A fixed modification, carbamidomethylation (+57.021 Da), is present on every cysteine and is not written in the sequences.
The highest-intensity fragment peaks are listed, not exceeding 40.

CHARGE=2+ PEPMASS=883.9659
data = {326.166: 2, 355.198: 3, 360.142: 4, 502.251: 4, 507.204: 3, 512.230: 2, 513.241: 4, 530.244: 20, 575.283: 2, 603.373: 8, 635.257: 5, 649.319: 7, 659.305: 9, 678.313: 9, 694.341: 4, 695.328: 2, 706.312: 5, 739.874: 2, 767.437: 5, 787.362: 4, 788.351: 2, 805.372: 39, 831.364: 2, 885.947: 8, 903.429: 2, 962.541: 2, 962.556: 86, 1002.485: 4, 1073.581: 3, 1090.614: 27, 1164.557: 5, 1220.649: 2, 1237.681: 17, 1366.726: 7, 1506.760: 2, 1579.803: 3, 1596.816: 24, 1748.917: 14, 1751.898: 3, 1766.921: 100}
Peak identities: y4 = 603.37, y7 = 962.56, y8 = 1090.61, y9 = 1237.68, y10 = 1366.73, y12 = 1596.82, b5 = 530.24, b7 = 805.37, b10 = 1164.56, y8-NH3 = 1073.58, y9-NH3 = 1220.65, y11-NH3++ = 739.87, y12-NH3 = 1579.80, b5-H2O = 512.23, b6-H2O = 659.31, b7-H2O = 787.36, b7-NH3 = 788.35, a5 = 502.25, precursor = 1766.92, TEE internal = 360.14
Best candidate: AVTEEFQPVYK(+86.04)ELK - 0.40; or none of these - 0.60

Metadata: Source species: Mus musculus. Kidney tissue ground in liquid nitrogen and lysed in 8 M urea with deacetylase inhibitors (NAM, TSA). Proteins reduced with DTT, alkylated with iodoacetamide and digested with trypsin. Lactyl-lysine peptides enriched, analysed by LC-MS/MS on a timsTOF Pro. Sample conditions: material: kidney. Proteins were proteolysed with trypsin. MS used: timsTOF Pro. Where isotope peaks gave a fragment's charge, it was converted to its singly charged m/z.